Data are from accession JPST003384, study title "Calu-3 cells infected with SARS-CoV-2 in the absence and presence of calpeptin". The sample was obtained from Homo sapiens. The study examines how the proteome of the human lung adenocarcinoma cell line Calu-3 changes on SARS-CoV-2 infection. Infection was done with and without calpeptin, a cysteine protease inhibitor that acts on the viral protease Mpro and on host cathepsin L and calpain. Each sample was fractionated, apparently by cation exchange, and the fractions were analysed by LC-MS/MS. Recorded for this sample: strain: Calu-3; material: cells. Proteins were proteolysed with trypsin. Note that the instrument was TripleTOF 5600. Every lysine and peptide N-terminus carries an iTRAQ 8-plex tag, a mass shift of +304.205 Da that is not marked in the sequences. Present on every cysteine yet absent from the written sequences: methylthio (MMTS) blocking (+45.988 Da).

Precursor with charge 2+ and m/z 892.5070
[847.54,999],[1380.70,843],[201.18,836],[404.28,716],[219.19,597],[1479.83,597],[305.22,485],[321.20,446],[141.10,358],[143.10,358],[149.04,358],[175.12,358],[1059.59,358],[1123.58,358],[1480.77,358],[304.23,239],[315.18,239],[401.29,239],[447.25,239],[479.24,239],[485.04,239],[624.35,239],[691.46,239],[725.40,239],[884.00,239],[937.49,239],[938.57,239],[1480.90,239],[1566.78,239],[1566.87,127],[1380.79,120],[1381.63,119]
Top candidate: VGYTPDWIFLLR (99%)
PTMs: only the fixed ones | Molecular formula: C80[13C]7H130N19[15N]O20 | Calculated mass: 1782.9975 Da | Precursor error: +1.1 ppm | Share of listed intensity explained: 28% | Bonds covered: 6 of 11 | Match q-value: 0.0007
Peak assignments:
175.12 → y1 +R
401.29 → y3 +LL
1059.59 → y8
404.28 → b1 +V
725.40 → b4 +GYT
937.49 → b6 +PD
1123.58 → b7 +W
884.00 → precursor-NH3++
305.22 → tag ion